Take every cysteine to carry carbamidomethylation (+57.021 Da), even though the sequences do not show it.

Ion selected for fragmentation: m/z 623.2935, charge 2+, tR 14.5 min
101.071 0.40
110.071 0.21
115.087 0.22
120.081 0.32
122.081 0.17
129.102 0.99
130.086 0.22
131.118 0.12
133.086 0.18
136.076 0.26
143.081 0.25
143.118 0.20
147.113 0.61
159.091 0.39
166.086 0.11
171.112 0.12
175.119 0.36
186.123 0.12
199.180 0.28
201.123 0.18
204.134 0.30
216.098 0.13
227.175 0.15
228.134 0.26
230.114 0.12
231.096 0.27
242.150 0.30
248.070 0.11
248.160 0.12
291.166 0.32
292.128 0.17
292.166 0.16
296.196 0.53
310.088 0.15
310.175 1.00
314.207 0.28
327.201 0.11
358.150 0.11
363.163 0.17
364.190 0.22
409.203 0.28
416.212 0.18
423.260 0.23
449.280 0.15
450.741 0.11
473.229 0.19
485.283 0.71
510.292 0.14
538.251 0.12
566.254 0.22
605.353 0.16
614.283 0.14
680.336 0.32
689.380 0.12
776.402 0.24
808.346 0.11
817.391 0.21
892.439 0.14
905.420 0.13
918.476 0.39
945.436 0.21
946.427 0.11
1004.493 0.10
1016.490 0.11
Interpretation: GGWGAHGGGAFSGK
Reliability: 0.99
Elemental formula: C55H76N18O16 | Monoisotopic mass: 1244.5687 Da | Precursor mass error: +3.0 ppm | Intensity explained: 36% | Bonds covered: 8 of 13 | Neutral mass: 1244.572 Da | Termini: one end was not made by the enzyme | Order not fixed by the main ion series: G1-W3, G7-A10
Identified fragments: y1 at 147.113 | y2 at 204.134 | y3 at 291.166 | y8 at 680.336 | y9 at 817.391 | y9^2 at 409.203 | y11^2 at 473.229 | b4 at 358.150 | b6 at 566.254 | b10 at 808.346 | y1-H2O at 129.102 | y1-NH3 at 130.086 | y2-H2O at 186.123 | a6 at 538.251 | prec-H2O^2 at 614.283 | FSG internal at 292.128 | GAFS internal at 363.163 | immonium H at 110.071 | immonium F at 120.081 | immonium W at 159.091

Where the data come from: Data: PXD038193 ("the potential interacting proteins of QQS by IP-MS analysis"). Biological source: Arabidopsis thaliana. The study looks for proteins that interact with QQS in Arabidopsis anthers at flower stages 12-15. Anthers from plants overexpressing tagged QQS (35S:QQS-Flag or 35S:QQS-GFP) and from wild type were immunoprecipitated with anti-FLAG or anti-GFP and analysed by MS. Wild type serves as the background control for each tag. Peptides were generated by digestion with trypsin. Tandem mass spectra were obtained on LTQ by means of HCD fragmentation.